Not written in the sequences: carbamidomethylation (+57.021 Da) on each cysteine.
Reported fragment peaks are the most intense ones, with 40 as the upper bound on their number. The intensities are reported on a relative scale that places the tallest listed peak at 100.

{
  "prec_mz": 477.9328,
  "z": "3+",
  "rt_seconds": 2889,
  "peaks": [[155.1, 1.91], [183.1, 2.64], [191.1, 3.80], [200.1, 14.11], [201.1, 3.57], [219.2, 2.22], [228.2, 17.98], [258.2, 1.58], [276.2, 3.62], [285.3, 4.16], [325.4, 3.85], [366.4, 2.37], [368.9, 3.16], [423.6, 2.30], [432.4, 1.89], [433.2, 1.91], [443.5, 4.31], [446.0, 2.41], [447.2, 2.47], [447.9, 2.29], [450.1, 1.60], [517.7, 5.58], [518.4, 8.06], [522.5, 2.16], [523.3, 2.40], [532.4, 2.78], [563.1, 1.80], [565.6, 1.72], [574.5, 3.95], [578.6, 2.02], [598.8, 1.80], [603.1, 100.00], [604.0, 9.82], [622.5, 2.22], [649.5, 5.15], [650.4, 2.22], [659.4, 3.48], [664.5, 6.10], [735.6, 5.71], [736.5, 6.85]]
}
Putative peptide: NLGIGKISPFEEK (secure)
Modifications: none
Mass error: -0.3 ppm
Backbone bonds with an ion: 6 of 12
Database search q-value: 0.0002
Marked peaks:
- 276.2: y2
- 649.5: y5
- 736.5: y6
- 368.9: y6++
- 574.5: y10++
- 603.1: y11++
- 659.4: y12++
- 228.2: b2
- 285.3: b3
- 200.1: a2 or b4++
- 650.4: y5 iso1

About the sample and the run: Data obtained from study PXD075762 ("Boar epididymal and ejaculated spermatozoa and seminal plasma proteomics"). Source species: Sus scrofa domesticus. Recorded for this sample: strain: Pietrain; material: epididymal spermatozoa; health: mature fertile; fraction: gel band 19; extract: SDS extraction, SDS-PAGE in-gel tryptic digest. Digestion protease: trypsin. MS2 spectra: CID, acquired on LTQ Orbitrap Velos. The fragment scans are low resolution (about ±0.5 m/z).